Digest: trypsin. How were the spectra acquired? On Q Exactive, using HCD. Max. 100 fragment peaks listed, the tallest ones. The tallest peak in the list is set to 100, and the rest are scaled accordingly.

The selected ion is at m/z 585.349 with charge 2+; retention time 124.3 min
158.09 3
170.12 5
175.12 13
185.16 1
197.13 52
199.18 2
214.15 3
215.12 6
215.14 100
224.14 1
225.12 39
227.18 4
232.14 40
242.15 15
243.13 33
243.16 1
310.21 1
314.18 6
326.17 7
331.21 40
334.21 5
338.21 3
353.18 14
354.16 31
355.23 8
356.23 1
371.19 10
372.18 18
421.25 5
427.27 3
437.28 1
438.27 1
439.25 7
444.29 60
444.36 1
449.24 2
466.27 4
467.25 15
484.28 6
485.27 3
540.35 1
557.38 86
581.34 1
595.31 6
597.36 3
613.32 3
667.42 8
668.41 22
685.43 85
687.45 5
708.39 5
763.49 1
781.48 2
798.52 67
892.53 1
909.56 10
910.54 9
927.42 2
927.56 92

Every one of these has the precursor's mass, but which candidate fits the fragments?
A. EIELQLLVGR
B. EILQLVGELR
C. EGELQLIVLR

Answer: A (EIELQLLVGR).

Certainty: very strong
Peak identities: 175.12 y1+ | 232.14 y2+ | 331.21 y3+ | 444.29 y4+ | 557.38 y5+ | 685.43 y6+ | 798.52 y7+ | 927.56 y8+ | 243.13 b2+ | 372.18 b3+ | 613.32 b5+ | 158.09 y1-NH3+ | 215.12 y2-NH3+ | 314.18 y3-NH3+ | 427.27 y4-NH3+ | 540.35 y5-NH3+ | 668.41 y6-NH3+ | 909.56 y8-H2O+ | 910.54 y8-NH3+ | 225.12 b2-H2O+ | 354.16 b3-H2O+ | 467.25 b4-H2O+ | 595.31 b5-H2O+ | 708.39 b6-H2O+ | 215.14 a2+ | 199.18 LL-CO internal | 214.15 LQ-CO internal | 227.18 LL internal | 242.15 LQ internal | 353.18 ELQ-H2O internal | 355.23 LQL internal | 371.19 ELQ internal | 484.28 IELQ internal